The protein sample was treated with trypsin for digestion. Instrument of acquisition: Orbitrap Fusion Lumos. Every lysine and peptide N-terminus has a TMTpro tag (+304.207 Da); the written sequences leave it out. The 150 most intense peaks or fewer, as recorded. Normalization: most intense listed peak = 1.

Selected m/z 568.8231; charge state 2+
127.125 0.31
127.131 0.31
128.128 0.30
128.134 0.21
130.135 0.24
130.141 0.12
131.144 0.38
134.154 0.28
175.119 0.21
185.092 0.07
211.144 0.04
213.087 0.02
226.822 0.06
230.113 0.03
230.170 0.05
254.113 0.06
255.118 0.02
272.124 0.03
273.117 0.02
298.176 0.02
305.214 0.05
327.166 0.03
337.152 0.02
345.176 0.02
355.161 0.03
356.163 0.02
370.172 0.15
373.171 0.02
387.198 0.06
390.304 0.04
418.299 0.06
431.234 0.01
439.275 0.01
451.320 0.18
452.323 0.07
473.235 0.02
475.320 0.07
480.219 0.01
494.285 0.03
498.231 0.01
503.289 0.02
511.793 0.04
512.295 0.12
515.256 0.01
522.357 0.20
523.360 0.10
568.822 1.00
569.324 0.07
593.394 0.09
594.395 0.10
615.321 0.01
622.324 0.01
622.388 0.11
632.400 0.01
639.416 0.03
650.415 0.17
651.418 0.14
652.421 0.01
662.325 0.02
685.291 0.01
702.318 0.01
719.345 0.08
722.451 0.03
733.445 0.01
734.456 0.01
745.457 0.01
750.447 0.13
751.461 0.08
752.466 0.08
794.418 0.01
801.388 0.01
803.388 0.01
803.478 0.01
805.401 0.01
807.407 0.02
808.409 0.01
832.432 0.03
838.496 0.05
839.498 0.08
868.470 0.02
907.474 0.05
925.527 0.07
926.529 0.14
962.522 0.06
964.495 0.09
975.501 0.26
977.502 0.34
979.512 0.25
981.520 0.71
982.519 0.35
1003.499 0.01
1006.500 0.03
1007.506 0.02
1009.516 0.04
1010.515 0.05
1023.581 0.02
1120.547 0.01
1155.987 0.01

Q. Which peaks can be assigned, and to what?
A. 175.12 (y1 +R), 387.20 (y3 +PD), 515.26 (y4 +Q), 662.33 (y5 +F), 719.35 (y6 +G), 418.30 (b1 +L), 475.32 (b2 +G), 622.39 (b3 +F), 750.45 (b4 +Q), 962.52 (b6 +PD), 273.12 (y2-NH3), 370.17 (y3-NH3), 498.23 (y4-NH3), 702.32 (y6-NH3), 390.30 (a1), 594.40 (a3), 722.45 (a4), 568.82 (precursor^2), 305.21 (whole tag), 127.13 (reporter ion), 127.13 (reporter ion), 128.13 (reporter ion), 128.13 (reporter ion), 130.14 (reporter ion), 130.14 (reporter ion), 131.14 (reporter ion), 134.15 (reporter ion), 569.32 (precursor^2+i)

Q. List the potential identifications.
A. LGFQPDR (almost certain, 99%)